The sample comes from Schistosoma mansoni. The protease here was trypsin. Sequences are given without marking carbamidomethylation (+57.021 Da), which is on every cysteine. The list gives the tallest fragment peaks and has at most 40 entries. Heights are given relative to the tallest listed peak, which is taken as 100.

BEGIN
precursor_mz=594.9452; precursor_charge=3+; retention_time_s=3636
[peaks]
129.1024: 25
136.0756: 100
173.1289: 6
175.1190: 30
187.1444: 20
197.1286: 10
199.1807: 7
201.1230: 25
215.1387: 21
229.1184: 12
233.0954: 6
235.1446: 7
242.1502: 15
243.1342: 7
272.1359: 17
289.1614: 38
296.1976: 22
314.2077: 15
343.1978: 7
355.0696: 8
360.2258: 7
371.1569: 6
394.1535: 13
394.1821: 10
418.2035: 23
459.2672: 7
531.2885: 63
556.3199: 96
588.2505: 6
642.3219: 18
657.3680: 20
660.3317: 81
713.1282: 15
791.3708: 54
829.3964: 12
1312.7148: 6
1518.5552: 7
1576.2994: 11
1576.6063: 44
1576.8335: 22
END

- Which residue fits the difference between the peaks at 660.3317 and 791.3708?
  The gap is 131.0391, which matches methionine (M), residue mass 131.0405.

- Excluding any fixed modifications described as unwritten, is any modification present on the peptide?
  No, nothing to report.

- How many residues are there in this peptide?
  14 residues long.

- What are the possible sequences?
  LQTLEEDYMELENR (prob. 0.99)

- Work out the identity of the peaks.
  * 136.0756 = imm. Y
* 175.1190 = y1
* 187.1444 = internal TL-CO
* 197.1286 = internal TL-H2O
* 215.1387 = internal TL
* 242.1502 = b2
* 243.1342 = internal LE
* 272.1359 = y2-NH3
* 289.1614 = y2
* 343.1978 = b3
* 418.2035 = y3
* 531.2885 = y4
* 642.3219 = y5-H2O
* 660.3317 = y5
* 791.3708 = y6
* 829.3964 = b7